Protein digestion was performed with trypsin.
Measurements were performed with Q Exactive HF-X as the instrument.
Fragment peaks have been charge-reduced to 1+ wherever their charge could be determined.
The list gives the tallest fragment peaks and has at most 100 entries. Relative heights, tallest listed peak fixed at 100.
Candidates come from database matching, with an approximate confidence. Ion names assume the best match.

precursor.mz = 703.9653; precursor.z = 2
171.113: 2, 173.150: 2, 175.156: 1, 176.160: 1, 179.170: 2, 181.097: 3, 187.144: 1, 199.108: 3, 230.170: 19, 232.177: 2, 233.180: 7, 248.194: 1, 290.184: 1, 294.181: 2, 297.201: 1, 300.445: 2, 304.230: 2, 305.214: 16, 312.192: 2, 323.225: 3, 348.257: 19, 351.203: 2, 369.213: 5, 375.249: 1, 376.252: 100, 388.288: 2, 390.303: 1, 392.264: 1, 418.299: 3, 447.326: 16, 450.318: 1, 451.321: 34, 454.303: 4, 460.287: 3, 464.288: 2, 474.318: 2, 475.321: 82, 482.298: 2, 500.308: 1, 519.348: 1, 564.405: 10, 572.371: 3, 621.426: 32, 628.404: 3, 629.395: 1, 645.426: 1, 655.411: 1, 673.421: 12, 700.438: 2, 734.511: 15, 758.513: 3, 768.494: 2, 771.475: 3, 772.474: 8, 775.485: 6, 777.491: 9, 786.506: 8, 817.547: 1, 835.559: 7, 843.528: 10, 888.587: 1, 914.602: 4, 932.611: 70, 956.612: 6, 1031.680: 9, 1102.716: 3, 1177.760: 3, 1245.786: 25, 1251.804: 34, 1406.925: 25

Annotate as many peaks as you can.
171.113	int(LG)
181.097	int(PT-H2O)
199.108	int(PT)
294.181	int(PTL-H2O)
305.214	tag ion
312.192	int(PTL)
348.257	a1+
369.213	int(PTLG)
376.252	b1+
447.326	a2+
451.321	y1+
475.321	b2+
482.298	int(PTLGL)
564.405	y2+
572.371	b3+
621.426	y3+
645.426	a4+
655.411	b4-H2O+
673.421	b4+
734.511	y4+
758.513	a5+
768.494	b5-H2O+
786.506	b5+
817.547	y5-H2O+
835.559	y5+
843.528	b6+
914.602	y6-H2O+
932.611	y6+
956.612	b7+
1031.680	y7+
1406.925	p+

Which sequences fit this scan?
(tmtpro)-AVPTLGLK(tmtpro), probability 0.99

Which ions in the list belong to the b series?
b1, b2, b3, b4, b5, b6 and b7.

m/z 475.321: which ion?
The peak at m/z 475.321 is assigned to b2+, which represents the first 2 residues (AV), charge 1+.

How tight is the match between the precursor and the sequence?
A theoretical m/z of 703.9650 puts the error at +0.5 ppm.